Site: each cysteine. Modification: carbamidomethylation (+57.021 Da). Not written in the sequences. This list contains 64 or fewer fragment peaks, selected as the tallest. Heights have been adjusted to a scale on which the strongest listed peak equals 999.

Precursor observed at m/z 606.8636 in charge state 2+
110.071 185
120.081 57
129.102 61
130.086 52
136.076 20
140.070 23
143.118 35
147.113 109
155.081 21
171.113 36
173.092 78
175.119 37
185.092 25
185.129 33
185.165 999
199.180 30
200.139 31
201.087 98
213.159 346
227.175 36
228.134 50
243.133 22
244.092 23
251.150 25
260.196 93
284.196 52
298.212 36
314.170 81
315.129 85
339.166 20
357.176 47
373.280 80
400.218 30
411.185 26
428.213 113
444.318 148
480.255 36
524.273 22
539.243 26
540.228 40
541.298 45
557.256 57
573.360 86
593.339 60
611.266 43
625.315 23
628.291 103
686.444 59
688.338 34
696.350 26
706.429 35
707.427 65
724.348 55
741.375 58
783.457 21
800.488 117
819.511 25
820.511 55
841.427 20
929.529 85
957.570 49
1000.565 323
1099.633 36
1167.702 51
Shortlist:
1. LVAENLEALLK: 99%
Modified residues: none
Molecular formula: C55H97N13O17
Theoretical neutral mass: 1211.7125 Da
Precursor mass error: +0.1 ppm
Backbone bonds with an ion: 10 of 10
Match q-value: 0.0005
Order taken from the database: none
Peak assignments:
110.071 185 none
120.081 57 none
129.102 61 y1-H2O
130.086 52 y1-NH3
136.076 20 none
140.070 23 none
143.118 35 internal VA-CO
147.113 109 y1
155.081 21 none
171.113 36 internal VA
173.092 78 internal AE-CO
175.119 37 none
185.092 25 none
185.129 33 internal AL
185.165 999 a2
199.180 30 internal LL-CO
200.139 31 internal NL-CO
201.087 98 internal AE
213.159 346 b2
227.175 36 internal LL
228.134 50 internal NL
243.133 22 internal LE
244.092 23 internal EN
251.150 25 none
260.196 93 y2
284.196 52 b3
298.212 36 internal ALL
314.170 81 internal LEA
315.129 85 internal AEN
339.166 20 internal ENL-H2O
357.176 47 internal ENL
373.280 80 y3
400.218 30 none
411.185 26 none
428.213 113 internal AENL
444.318 148 y4
480.255 36 none
524.273 22 none
539.243 26 none
540.228 40 none
541.298 45 none
557.256 57 none
573.360 86 y5
593.339 60 none
611.266 43 none
625.315 23 none
628.291 103 none
686.444 59 y6
688.338 34 none
696.350 26 none
706.429 35 none
707.427 65 none
724.348 55 none
741.375 58 none
783.457 21 y7-NH3
800.488 117 y7
819.511 25 none
820.511 55 none
841.427 20 none
929.529 85 y8
957.570 49 none
1000.565 323 y9
1099.633 36 y10
1167.702 51 none

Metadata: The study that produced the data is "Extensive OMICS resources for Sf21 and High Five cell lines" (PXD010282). Species in the dataset: Spodoptera frugiperda and Trichoplusia ni. Sample conditions: strain: Sf21; material: cells; extract: tryptic peptides, high pH reversed-phase prefractionated; method: MaxQuant Andromeda peak list, HCD FTMS. The digestion used trypsin. Note that fragments of known charge are reported as if singly charged.